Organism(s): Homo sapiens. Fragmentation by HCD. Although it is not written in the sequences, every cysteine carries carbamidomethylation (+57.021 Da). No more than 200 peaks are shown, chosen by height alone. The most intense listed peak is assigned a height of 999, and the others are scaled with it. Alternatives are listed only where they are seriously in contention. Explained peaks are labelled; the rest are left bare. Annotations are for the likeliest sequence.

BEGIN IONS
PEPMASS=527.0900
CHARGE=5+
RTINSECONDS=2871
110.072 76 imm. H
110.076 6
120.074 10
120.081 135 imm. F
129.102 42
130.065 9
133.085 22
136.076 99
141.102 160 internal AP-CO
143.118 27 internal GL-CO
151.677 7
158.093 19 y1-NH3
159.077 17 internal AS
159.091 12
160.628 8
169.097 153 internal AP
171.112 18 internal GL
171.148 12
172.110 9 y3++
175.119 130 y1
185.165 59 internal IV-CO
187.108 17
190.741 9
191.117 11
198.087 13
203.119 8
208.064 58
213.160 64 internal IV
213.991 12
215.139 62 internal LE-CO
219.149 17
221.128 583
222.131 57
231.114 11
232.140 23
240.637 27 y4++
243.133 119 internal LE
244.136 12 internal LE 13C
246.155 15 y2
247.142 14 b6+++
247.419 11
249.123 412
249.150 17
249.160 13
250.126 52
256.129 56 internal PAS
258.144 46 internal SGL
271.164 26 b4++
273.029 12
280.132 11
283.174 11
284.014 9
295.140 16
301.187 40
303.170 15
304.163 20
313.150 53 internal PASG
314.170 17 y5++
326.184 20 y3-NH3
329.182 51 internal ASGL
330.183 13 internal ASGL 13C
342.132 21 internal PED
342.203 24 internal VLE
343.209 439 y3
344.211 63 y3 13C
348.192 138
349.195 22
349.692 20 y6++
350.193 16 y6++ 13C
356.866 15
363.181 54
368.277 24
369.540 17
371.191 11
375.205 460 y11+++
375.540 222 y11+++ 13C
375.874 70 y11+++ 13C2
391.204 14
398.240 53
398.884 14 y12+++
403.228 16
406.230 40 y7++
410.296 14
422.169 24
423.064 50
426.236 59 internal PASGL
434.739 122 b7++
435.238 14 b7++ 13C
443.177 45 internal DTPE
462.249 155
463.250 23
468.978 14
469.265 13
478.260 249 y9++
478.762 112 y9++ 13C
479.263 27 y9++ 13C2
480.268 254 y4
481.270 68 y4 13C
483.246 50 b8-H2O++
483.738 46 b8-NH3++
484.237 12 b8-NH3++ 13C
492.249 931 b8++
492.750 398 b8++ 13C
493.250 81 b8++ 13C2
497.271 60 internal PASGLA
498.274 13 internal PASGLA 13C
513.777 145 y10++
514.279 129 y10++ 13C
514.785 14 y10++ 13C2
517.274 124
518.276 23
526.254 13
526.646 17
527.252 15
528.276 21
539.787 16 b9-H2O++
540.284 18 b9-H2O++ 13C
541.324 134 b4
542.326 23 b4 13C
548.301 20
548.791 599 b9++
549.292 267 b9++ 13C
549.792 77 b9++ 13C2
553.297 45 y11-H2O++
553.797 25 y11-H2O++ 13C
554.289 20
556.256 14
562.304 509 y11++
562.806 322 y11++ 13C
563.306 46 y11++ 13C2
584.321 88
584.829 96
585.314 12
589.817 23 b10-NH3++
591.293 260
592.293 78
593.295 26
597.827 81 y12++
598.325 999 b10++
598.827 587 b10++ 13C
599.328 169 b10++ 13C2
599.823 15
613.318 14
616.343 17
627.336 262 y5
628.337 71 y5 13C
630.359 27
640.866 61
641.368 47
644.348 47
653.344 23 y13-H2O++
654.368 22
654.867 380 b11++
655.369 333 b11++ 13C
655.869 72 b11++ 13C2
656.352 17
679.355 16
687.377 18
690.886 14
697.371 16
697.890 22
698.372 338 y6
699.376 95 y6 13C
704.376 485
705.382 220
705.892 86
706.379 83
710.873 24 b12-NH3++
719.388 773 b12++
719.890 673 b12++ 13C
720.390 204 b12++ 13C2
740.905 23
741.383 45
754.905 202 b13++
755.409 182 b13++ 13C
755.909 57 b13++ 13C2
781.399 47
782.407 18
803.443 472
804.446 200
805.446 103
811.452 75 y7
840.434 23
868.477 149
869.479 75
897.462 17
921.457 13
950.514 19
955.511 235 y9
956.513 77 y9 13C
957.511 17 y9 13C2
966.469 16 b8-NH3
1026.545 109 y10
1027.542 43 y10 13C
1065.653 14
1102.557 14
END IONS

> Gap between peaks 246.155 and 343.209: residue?
The gap is 97.054, which matches proline (P), residue mass 97.053.

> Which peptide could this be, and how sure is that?
  RIRDTPEDIVLEAPASGLAFHPAR [good, 90%]